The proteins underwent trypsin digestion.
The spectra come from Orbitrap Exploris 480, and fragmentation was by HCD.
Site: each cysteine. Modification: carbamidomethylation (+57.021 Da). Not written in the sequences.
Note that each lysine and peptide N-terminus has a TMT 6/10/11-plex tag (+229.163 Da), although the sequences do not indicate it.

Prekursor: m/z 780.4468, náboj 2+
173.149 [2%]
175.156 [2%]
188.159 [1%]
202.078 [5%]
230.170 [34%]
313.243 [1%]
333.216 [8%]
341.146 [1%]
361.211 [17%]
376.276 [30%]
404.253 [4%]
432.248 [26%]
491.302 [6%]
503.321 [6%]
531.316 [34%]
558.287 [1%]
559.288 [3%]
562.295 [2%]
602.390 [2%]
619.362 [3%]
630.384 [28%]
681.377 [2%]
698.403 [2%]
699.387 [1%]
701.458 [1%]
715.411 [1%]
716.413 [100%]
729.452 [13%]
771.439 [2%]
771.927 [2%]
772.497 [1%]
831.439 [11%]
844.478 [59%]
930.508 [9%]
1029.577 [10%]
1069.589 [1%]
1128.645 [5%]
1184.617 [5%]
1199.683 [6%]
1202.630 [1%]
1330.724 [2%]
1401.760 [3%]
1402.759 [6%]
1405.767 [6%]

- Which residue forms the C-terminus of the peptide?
  Lysine, symbol K.

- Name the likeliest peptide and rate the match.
  MAVVVDPQDK
ID confidence: 0.99

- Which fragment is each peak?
  376.276 = y1, 491.302 = y2, 619.362 = y3, 716.413 = y4, 831.439 = y5, 930.508 = y6, 1029.577 = y7, 1128.645 = y8, 1199.683 = y9, 361.211 = b1, 432.248 = b2, 531.316 = b3, 630.384 = b4, 729.452 = b5, 844.478 = b6, 1069.589 = b8, 1184.617 = b9, 698.403 = y4-18, 699.387 = y4-17, 333.216 = a1, 404.253 = a2, 503.321 = a3, 602.390 = a4, 701.458 = a5, 771.439 = p-18^2+, 771.927 = p-17^2+, 341.146 = int. DPQ, 230.170 = tag ion

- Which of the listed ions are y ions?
  y1, y2, y3, y4, y5, y6, y7, y8 and y9.

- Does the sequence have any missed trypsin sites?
  No.